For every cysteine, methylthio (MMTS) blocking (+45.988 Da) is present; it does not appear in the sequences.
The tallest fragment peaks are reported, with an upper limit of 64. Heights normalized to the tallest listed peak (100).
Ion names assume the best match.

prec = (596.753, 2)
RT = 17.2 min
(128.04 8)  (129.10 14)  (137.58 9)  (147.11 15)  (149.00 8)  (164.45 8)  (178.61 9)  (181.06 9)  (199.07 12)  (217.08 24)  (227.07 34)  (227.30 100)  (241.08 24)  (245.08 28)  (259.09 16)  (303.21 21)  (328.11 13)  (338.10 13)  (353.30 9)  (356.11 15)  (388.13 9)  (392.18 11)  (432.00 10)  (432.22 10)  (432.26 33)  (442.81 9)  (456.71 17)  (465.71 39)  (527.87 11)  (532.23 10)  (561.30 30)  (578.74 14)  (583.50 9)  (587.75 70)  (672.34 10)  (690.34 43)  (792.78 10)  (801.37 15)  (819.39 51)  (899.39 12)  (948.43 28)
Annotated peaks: y1 +K at 147.11, y2 +R at 303.21, y3 +E at 432.26, y4 +E at 561.30, y5 +E at 690.34, y6 +E at 819.39, y7 +E at 948.43, y8^2+ +D at 532.23, b2 +ED at 245.08, y1-H2O at 129.10, y5-H2O at 672.34, y7-H2O^2+ at 465.71, b2-H2O at 227.07, b3-H2O at 356.11, a2 at 217.08, p-H2O^2+ at 587.75, internal-EE-H2O at 241.08, internal-EE at 259.09, internal-EEE at 388.13
Proposed peptides: {"EDEEEEERK": "high"}
Modified residues: none | Molecular formula: C46H73N13O24 | Intensity explained: 61% | Bond coverage: 8 of 8 | Order not fixed by the main ion series: none

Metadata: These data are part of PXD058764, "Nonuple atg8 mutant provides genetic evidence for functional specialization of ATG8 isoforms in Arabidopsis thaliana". Sample origin: Arabidopsis thaliana. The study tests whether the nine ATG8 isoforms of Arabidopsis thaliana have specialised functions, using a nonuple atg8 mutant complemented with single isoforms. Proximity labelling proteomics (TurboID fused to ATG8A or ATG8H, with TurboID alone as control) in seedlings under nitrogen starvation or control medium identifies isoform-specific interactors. Sample conditions: strain: Col-0; material: seedlings, 7-day-old; extract: streptavidin pull-down of biotinylated proteins, on-bead trypsin digest. enzyme=trypsin. MS instrument: Orbitrap Exploris 480 | fragmentation: HCD.